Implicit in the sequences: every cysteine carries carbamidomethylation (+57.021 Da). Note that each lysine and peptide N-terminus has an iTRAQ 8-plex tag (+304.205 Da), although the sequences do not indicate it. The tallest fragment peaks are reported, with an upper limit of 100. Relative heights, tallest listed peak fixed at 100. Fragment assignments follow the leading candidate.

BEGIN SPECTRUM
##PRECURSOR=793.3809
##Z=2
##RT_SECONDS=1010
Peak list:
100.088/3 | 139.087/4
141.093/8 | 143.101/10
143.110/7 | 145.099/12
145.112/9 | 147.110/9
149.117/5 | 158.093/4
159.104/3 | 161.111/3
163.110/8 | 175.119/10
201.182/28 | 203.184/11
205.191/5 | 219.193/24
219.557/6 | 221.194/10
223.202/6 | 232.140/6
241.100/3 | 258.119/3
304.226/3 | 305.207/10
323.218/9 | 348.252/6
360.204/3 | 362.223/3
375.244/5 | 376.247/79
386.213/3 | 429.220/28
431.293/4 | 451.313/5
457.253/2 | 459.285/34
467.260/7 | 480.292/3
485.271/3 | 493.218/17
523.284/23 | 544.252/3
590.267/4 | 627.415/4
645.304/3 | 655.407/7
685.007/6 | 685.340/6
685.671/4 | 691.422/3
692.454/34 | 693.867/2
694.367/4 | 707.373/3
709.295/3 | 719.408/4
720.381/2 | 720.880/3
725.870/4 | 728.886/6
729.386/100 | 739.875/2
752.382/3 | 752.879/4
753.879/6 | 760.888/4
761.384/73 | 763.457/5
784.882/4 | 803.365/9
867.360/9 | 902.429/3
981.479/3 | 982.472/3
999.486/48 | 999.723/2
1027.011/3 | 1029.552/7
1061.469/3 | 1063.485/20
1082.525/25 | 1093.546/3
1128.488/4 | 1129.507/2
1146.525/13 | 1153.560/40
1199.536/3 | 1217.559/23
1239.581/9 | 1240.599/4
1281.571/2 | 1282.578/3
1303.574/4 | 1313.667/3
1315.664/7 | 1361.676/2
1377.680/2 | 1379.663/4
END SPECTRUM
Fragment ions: 175.119 (y1), 232.140 (y2), 493.218 (y4), 709.295 (y6), 867.360 (y8), 1063.485 (y10), 376.247 (b1), 523.284 (b2), 719.408 (b4), 1093.546 (b8), 158.093 (y1-NH3), 429.220 (y4-CH4SO), 803.365 (y8-CH4SO), 902.429 (y9-CH4SO), 999.486 (y10-CH4SO), 1146.525 (y11-CH4SO), 459.285 (b2-CH4SO), 655.407 (b4-CH4SO), 1029.552 (b8-CH4SO), 348.252 (a1), 761.384 (parent-CH4SO²⁺), 784.882 (parent-NH3²⁺)
First choice: AM[+15.9949]PVGTTDNM[+15.9949]GR
How sure: 0.99
Modified residues: oxidation on M2 and oxidation on M10 | Formula: C56[13C]7H108N19[15N]O23S2 | Source protein: Basement membrane-specific heparan sulfate proteoglycan core protein (C7M84_024880, A0A3R7MHL2) | Organism: Penaeus vannamei | Precursor neutral mass: 1584.747 Da

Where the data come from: This sample is of Penaeus vannamei origin. Sample details: material: hepatopancreas; treatment: white spot syndrome virus infection; time: 12 h post infection. Protein digestion was performed with trypsin. What were the spectra measured on? Q Exactive HF.